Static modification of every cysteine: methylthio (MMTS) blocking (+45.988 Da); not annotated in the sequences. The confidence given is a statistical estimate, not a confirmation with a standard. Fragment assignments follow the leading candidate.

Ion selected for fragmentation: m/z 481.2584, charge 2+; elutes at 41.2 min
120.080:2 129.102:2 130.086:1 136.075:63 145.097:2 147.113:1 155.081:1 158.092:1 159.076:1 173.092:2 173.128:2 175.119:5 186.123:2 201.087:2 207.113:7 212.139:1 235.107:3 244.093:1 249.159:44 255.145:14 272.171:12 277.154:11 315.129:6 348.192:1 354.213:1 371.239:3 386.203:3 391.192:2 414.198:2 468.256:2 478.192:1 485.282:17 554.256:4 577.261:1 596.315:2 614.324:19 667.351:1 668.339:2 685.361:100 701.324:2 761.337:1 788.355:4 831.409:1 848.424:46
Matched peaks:
m/z 175.119: y1 +R
m/z 272.171: y2 +P
m/z 371.239: y3 +V
m/z 485.282: y4 +N
m/z 614.324: y5 +E
m/z 685.361: y6 +A
m/z 848.424: y7 +Y
m/z 277.154: b2 +IY
m/z 348.192: b3 +A
m/z 158.092: y1-17
m/z 255.145: y2-17
m/z 354.213: y3-17
m/z 468.256: y4-17
m/z 596.315: y5-18
m/z 667.351: y6-18
m/z 668.339: y6-17
m/z 249.159: a2
m/z 173.092: AE-28 internal
m/z 201.087: AE internal
m/z 207.113: YA-28 internal
m/z 235.107: YA internal
m/z 244.093: EN internal
m/z 315.129: AEN internal
m/z 414.198: AENV internal
m/z 478.192: YAEN internal
m/z 136.075: Y immonium
ID: IYAENVPR (near certain, 99%)
Elemental formula: C43H68N12O13; Monoisotopic mass: 960.5029 Da; Mass error: -0.7 ppm; Share of listed intensity explained: 92%; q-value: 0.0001; Protein: Methylcrotonoyl-CoA carboxylase subunit alpha, mitochondrial (AXG93_3437s1140, A0A176W0T2); Location: 415-422; Protein's organism: Marchantia polymorpha; Precursor neutral mass: 960.502 Da

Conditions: Organism(s): Marchantia polymorpha. Proteins were subjected to digestion with trypsin. Acquisition: HCD on Orbitrap Exploris 480.